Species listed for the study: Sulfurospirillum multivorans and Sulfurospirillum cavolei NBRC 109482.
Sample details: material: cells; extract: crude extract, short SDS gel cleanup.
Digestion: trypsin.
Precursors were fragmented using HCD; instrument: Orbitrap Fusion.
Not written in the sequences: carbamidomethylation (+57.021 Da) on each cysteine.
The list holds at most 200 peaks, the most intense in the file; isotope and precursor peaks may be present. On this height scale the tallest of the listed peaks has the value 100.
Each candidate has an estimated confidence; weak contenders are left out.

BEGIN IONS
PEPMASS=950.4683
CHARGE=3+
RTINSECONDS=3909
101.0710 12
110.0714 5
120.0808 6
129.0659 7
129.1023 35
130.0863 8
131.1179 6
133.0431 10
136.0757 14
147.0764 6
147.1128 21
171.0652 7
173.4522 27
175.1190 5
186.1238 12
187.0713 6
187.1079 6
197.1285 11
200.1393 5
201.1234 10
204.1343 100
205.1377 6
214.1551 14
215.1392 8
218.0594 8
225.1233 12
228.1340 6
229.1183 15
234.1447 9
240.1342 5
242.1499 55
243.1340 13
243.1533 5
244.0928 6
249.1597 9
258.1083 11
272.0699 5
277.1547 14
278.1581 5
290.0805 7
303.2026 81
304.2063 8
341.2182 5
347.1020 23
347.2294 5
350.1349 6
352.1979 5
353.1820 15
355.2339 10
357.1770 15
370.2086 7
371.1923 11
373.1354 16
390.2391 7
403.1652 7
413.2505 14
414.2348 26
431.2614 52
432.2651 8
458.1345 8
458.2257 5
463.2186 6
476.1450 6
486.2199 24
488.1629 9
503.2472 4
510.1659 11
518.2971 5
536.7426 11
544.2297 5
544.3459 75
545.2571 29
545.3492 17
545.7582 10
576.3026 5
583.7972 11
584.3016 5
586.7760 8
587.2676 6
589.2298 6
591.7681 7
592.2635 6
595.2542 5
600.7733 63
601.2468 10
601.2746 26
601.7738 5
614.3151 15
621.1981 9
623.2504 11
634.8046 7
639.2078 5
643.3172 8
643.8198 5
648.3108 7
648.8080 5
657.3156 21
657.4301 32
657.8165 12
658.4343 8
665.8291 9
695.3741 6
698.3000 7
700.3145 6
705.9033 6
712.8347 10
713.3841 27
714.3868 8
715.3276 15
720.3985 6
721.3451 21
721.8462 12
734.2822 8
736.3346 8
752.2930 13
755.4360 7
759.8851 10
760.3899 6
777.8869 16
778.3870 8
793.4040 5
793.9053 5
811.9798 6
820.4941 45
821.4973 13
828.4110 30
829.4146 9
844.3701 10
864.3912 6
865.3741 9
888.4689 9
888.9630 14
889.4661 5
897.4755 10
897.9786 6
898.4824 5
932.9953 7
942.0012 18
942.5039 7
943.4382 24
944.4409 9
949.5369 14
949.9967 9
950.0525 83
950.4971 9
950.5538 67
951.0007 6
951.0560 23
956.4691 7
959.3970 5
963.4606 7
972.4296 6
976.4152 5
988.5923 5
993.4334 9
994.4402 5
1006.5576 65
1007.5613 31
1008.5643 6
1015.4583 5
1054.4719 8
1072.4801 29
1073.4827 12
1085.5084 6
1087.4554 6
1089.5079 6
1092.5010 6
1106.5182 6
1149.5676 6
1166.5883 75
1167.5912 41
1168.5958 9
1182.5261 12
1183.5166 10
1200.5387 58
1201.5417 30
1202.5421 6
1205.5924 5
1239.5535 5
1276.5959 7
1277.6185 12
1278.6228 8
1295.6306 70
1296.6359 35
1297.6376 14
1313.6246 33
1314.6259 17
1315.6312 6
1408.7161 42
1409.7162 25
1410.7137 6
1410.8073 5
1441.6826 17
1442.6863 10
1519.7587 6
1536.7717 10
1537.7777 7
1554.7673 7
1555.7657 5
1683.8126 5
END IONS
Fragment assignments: 101.0710 is imm(Q), 129.1023 is y1-H2O, 130.0863 is y1-NH3, 133.0431 is imm(C(cam)), 136.0757 is imm(Y), 147.1128 is y1, 186.1238 is y2-H2O, 187.0713 is int. GE, 187.1079 is y2-NH3, 200.1393 is int. QV-CO, 201.1234 is a2, 204.1343 is y2, 205.1377 is y2 iso1, 214.1551 is int. QL-CO, 215.1392 is int. LE-CO, 218.0594 is int. CG, 225.1233 is int. LE-H2O, 228.1340 is int. QV, 229.1183 is b2, 242.1499 is int. QL, 243.1340 is int. LE, 243.1533 is int. QL iso1, 244.0928 is int. DQ, 249.1597 is int. YI-CO, 258.1083 is int. QE, 272.0699 is int. EC-H2O, 277.1547 is int. YI, 278.1581 is int. YI iso1, 290.0805 is int. EC, 303.2026 is y3, 304.2063 is y3 iso1, 341.2182 is int. LQV, 347.1020 is int. ECG, 350.1349 is int. GEY, 353.1820 is int. EQL-H2O, 355.2339 is int. LQL, 357.1770 is b3, 370.2086 is int. QLQ, 371.1923 is int. EQL, 373.1354 is int. DQE, 390.2391 is int. YIL, 403.1652 is int. LEC, 413.2505 is y4-H2O, 414.2348 is y4-NH3, 431.2614 is y4, 432.2651 is y4 iso1, 458.2257 is a4, 463.2186 is b8-H2O++, 476.1450 is int. ECGE, 486.2199 is b4, 488.1629 is int. DDEQ, 510.1659 is int. CGEY, 518.2971 is int. YILQ, 536.7426 is b9++, 544.3459 is y5, 545.3492 is y5 iso1, 583.7972 is y10++, 584.3016 is y10++ iso1, 591.7681 is b10-H2O++, 600.7733 is b10++, 601.2746 is b10++ iso1, 601.7738 is b10++ iso2, 614.3151 is b5, 657.3156 is b11++, 657.4301 is y6, 657.8165 is b11++ iso1, 658.4343 is y6 iso1, 695.3741 is b6-H2O, 712.8347 is b12-NH3++, 713.3841 is b6, 714.3868 is b6 iso1, 721.3451 is b12++, 721.8462 is b12++ iso1, 759.8851 is y13-H2O++, 760.3899 is y13-H2O++ iso1, 777.8869 is b13++, 778.3870 is b13++ iso1, 820.4941 is y7, 821.4973 is y7 iso1, 828.4110 is b7, 829.4146 is b7 iso1, 943.4382 is b8, 944.4409 is b8 iso1, 1006.5576 is y9, 1007.5613 is y9 iso1, 1008.5643 is y9 iso2, 1015.4583 is b17++, 1054.4719 is b9-H2O, 1072.4801 is b9, 1073.4827 is b9 iso1, 1149.5676 is y10-NH3, 1166.5883 is y10, 1167.5912 is y10 iso1, 1168.5958 is y10 iso2, 1182.5261 is b10-H2O, 1200.5387 is b10, 1201.5417 is b10 iso1, 1202.5421 is b10 iso2, 1277.6185 is y11-H2O, 1278.6228 is y11-H2O iso1, 1295.6306 is y11, 1296.6359 is y11 iso1, 1297.6376 is y11 iso2, 1313.6246 is b11, 1314.6259 is b11 iso1, 1315.6312 is b11 iso2, 1408.7161 is y12, 1409.7162 is y12 iso1, 1410.7137 is y12 iso2, 1441.6826 is b12, 1442.6863 is b12 iso1, 1519.7587 is y13-NH3, 1536.7717 is y13, 1537.7777 is y13 iso1, 1554.7673 is b13, 1555.7657 is b13 iso1, 1683.8126 is b14
Possible sequences:
1) LDQEKVDDEQLQLECGEYILQVGK 99%
PTMs: only the fixed ones
Elemental formula: C122H197N31O45S
Error: +1.1 ppm
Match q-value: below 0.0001
Protein match: Tyrosine--tRNA ligase (tyrS, A0AA86DZ68)
Neutral mass: 2848.383 Da
Order not fixed by the main ion series: L1-D2, G16-E17